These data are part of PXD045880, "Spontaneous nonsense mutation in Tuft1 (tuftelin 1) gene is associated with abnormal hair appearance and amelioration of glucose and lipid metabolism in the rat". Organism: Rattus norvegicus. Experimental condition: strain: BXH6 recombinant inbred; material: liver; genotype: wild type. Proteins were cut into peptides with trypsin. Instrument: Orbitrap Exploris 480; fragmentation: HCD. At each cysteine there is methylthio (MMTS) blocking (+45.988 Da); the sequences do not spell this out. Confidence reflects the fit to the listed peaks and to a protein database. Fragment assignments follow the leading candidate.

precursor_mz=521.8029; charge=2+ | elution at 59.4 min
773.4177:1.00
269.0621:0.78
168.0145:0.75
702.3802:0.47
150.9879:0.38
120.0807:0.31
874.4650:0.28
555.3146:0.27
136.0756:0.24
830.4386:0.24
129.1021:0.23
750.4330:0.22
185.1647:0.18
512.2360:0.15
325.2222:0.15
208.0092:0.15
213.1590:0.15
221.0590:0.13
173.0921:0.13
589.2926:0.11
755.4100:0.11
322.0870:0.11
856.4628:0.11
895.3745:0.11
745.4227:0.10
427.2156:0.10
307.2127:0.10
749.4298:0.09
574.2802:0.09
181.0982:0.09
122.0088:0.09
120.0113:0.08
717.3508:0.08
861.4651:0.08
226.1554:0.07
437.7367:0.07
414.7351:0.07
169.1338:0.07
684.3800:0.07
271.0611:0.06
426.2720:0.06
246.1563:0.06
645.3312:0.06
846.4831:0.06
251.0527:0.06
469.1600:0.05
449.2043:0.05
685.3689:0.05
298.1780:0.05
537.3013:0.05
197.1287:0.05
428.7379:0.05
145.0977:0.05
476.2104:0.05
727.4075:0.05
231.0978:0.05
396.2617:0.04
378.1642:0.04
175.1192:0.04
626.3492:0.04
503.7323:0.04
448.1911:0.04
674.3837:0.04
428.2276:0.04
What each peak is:
m/z 175.1192: y1 +R
m/z 773.4177: y6
m/z 830.4386: y7 +G
m/z 213.1590: b2 +LV
m/z 555.3146: b5 +GRE
m/z 684.3800: b6 +E
m/z 755.4100: b7 +A
m/z 185.1647: a2
m/z 727.4075: a7
Candidate: LVGREEALR - 65%
Neutral mass: 1041.591 Da